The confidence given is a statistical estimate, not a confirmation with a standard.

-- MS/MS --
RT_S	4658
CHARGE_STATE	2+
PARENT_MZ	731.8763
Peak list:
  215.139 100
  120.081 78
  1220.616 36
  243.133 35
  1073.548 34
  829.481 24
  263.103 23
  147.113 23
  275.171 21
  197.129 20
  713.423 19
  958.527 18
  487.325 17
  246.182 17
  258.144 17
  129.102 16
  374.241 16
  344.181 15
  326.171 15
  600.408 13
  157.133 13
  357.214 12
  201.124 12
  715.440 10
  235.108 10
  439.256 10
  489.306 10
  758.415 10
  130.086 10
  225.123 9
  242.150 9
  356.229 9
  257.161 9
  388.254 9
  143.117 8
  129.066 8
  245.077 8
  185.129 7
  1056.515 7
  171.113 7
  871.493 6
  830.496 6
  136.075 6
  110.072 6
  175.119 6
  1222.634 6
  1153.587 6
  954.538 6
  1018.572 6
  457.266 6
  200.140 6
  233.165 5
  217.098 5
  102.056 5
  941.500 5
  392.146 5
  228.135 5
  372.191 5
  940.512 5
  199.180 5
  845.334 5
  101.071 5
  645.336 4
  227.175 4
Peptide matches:
* EIFDENDLLQVK - 0.99
Formula: C65H103N15O23; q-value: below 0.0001; From protein: Eukaryotic translation initiation factor 3 subunit E (A0A7M7G5Q9); Taxon: Nasonia vitripennis
Assignments:
147.11 → y1
246.18 → y2
374.24 → y3
487.33 → y4
600.41 → y5
715.44 → y6
829.48 → y7
958.53 → y8
1073.55 → y9
1220.62 → y10
243.13 → b2
129.10 → y1-H2O
130.09 → y1-NH3
356.23 → y3-H2O
357.21 → y3-NH3
940.51 → y8-H2O
941.50 → y8-NH3
1056.52 → y9-NH3
225.12 → b2-H2O
372.19 → b3-H2O
845.33 → b7-H2O
102.06 → a1
215.14 → a2
199.18 → LL-CO internal
200.14 → QV-CO internal
227.18 → LL internal
228.14 → QV internal
235.11 → FD-CO internal
242.15 → LQ internal
245.08 → DE internal
263.10 → FD internal
392.15 → FDE internal
101.07 → Q immonium
120.08 → F immonium

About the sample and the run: Sample: Nasonia vitripennis. Proteins were digested with trypsin. The instrument in this experiment was Q Exactive HF.